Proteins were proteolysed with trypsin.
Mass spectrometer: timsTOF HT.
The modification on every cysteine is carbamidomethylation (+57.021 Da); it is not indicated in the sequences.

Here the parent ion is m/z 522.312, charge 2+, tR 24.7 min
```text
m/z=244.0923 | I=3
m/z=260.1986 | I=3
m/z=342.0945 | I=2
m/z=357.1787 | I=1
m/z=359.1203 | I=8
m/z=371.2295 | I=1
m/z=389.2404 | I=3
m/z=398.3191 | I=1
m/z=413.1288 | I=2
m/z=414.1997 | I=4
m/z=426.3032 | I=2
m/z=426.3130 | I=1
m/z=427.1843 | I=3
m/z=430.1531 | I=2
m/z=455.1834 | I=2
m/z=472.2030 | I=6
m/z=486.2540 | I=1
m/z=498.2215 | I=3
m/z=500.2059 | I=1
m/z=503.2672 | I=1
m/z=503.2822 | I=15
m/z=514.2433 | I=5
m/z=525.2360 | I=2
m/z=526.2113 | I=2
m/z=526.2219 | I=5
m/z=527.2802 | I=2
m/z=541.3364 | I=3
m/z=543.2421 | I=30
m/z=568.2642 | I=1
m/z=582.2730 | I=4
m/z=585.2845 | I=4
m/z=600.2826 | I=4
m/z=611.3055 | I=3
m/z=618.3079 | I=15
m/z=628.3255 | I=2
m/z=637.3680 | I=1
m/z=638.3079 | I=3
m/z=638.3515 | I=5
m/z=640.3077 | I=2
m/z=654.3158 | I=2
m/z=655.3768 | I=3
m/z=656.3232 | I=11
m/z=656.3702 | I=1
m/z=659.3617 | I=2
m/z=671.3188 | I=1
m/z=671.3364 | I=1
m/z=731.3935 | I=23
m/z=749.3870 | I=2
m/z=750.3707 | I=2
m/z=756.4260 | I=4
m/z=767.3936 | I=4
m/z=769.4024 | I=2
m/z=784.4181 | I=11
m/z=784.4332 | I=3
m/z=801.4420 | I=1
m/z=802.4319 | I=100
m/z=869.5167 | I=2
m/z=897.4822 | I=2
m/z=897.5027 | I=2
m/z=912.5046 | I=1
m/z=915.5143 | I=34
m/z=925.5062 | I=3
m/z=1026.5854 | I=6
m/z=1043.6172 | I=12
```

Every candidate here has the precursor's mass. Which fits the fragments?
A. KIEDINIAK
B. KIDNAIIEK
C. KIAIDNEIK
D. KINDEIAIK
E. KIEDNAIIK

C, KIAIDNEIK. Count the b and y ions that match: 5 for A, 5 for B, 12 for C, 5 for D and 8 for E.

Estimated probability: 0.99
Identified fragments: 802.43: y7, 915.51: y8, 731.39: y6, 618.31: y5, 503.28: y4, 784.42: b7, 359.12: int DNE, 472.20: int IDNE, 638.35: b6-17, 767.39: b7-17, 414.20: int AIDN, 756.43: a7, 655.38: b6, 541.34: b5, 260.20: y2, 244.09: int NE, 389.24: y3, 897.50: b8, 426.30: b4, 371.23: y3-18, 637.37: b6-18, 357.18: int NEI, 486.25: y4-17